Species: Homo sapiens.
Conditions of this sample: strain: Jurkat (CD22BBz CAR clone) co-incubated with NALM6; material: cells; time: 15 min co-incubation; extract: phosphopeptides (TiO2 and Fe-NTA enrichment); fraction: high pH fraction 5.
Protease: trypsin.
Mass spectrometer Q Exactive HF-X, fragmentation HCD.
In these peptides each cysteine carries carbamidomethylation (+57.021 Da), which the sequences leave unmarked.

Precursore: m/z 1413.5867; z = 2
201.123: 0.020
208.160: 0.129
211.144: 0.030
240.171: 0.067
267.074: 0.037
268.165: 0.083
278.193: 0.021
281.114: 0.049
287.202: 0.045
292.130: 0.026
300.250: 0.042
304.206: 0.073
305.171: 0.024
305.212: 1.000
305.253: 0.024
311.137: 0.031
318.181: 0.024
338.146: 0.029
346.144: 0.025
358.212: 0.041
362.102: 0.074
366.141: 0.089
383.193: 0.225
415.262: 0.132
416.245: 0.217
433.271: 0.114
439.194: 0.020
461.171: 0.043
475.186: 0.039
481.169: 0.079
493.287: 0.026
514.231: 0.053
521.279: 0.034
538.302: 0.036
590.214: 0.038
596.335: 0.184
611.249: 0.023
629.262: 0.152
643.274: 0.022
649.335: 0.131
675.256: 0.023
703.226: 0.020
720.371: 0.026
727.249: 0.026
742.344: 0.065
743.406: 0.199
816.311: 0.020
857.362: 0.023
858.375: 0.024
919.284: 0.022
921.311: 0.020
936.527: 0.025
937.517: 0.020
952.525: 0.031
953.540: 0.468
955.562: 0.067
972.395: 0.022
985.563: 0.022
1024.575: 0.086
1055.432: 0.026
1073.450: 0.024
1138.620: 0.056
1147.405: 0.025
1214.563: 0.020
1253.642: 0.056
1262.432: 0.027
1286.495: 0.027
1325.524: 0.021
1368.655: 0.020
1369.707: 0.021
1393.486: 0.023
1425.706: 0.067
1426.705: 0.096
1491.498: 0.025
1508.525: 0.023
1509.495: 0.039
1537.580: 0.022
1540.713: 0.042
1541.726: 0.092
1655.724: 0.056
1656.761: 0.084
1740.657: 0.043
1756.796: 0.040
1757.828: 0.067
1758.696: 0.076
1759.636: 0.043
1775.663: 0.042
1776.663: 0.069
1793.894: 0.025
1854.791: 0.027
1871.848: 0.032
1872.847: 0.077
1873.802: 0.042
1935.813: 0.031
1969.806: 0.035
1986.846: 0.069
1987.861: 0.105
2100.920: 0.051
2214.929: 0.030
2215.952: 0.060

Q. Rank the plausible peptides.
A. S[+79.9663]VVDMDLDDTDDGDDNAPLFYQPGK[+4.0251]
Confidence: 99%

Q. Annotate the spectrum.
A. y2 at 208.16; PL internal at 211.14; b2 at 267.07; b3-H3PO4 at 268.17; y3-H2O at 287.20; YQ internal at 292.13; y3 at 305.21; FY internal at 311.14; a3 at 338.15; VDM internal at 346.14; PLF internal at 358.21; DMD internal at 362.10; b3 at 366.14; b4-H3PO4 at 383.19; y4-H2O at 415.26; y4-NH3 at 416.25; y4 at 433.27; FYQ internal at 439.19; VDMD internal at 461.17; DMDL internal at 475.19; b4 at 481.17; b5-H3PO4 at 514.23; PLFY internal at 521.28; y5 at 596.34; b6-H3PO4 at 629.26; PLFYQ internal at 649.34; b6 at 727.25; b7-H3PO4 at 742.34; y6 at 743.41; b8-H3PO4 at 857.36; y8-NH3 at 936.53; y8 at 953.54; b9-H3PO4 at 972.40; y9 at 1024.58; b10-H3PO4 at 1073.45; y10 at 1138.62; y11 at 1253.64; y12 at 1368.66; y13 at 1425.71; y13 M+1 at 1426.71; y14 at 1540.71; y15 at 1655.72; y16 at 1756.80; b17-H3PO4 at 1775.66; b17-H3PO4 M+1 at 1776.66; y17-NH3 at 1854.79; y17 at 1871.85; y18-NH3 at 1969.81; y18 at 1986.85; y18 M+1 at 1987.86; y20 at 2214.93